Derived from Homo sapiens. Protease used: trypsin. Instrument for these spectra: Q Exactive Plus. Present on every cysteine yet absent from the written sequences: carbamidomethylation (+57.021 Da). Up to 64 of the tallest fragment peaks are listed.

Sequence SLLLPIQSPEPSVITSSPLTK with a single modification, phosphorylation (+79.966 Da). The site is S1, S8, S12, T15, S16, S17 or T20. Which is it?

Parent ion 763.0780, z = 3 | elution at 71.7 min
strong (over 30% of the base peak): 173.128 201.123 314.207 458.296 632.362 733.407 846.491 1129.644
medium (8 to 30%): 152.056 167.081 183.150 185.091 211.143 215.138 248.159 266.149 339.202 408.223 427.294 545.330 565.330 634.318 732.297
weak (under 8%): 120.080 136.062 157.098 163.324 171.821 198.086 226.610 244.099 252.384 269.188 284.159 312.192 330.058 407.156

With the modification at S8, the peptide reads SLLLPIQS[+79.9663]PEPSVITSSPLTK. Take y11++ at 565.330 and y11+ at 1129.644: this evidence fits S8 and not S12. Take b2+ at 201.123, b3+ at 314.207 and b4+ at 427.294: this evidence fits S8 and not S1. The ions y7+ at 733.407, y8+ at 846.491 and y11+ at 1129.644 fit S8 and not T15.

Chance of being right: 0.99
Annotated peaks: 248.16 is y2+, 458.30 is y4+, 545.33 is y5+, 632.36 is y6+, 733.41 is y7+, 846.49 is y8+, 1129.64 is y11+, 565.33 is y11++, 201.12 is b2+, 314.21 is b3+, 427.29 is b4+, 173.13 is a2+, 157.10 is int PS-CO, 167.08 is int PS-H2O, 183.15 is int LP-CO, 185.09 is int PS, 211.14 is int LP, 215.14 is int IT, 266.15 is int PSV-H2O, 284.16 is int PSV, 312.19 is int PLT, 339.20 is int PIQ, 732.30 is int PIQS[+79.9663]PE